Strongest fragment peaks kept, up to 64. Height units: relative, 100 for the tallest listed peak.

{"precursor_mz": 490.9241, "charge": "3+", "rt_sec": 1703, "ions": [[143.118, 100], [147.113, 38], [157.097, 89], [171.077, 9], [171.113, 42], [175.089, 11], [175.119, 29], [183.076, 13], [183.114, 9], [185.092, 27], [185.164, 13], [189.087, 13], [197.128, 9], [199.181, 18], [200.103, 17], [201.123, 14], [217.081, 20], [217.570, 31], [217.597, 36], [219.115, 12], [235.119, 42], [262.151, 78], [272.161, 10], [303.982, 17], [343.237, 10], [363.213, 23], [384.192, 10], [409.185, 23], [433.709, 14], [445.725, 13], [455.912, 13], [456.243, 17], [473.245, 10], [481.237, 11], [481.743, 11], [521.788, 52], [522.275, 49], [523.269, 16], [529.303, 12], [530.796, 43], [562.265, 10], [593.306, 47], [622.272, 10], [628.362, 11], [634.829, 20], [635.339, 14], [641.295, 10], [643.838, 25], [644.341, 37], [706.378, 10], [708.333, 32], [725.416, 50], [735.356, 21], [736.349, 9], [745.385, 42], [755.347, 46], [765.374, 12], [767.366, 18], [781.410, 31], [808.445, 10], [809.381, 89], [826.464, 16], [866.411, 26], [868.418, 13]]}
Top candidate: SPPEPHTPPSTPVK (confidence 99%)
Monoisotopic mass: 1469.7514 Da; Mass error: -0.7 ppm; Backbone bonds with an ion: 7 of 13; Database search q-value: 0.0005; Protein: Alpha-adducin (ADD1, A0A3Q1MTX3); Taxon: Bos taurus
Fragment ions: y(1) = 147.11, a(2) = 157.10, b(2) = 185.09, y(3) = 343.24, y(7)++ = 363.21, y(10)-H2O++ = 521.79, y(10)-NH3++ = 522.28, y(10)++ = 530.80, internal PEPHT = 562.27, y(6) = 628.36, y(12)-H2O++ = 634.83, y(12)++ = 643.84, y(12)++ isotope = 644.34, y(7) = 725.42, y(8) = 826.46
Probable co-eluting peptide: AVTDAIM[Oxidation]SR (2+, m/z 490.25): b(2) = 171.11, y(1) = 175.12, y(2) = 262.15, b(3) = 272.16, y(3) = 409.19, y(5) = 593.31, y(6) = 708.33, y(7) = 809.38

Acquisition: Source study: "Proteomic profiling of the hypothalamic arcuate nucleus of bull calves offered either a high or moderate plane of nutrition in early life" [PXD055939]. The sample was prepared from Bos taurus. Sample details: material: hypothalamic arcuate nucleus. The enzyme used for digestion was trypsin. MS2 spectra: HCD, acquired on Q Exactive HF.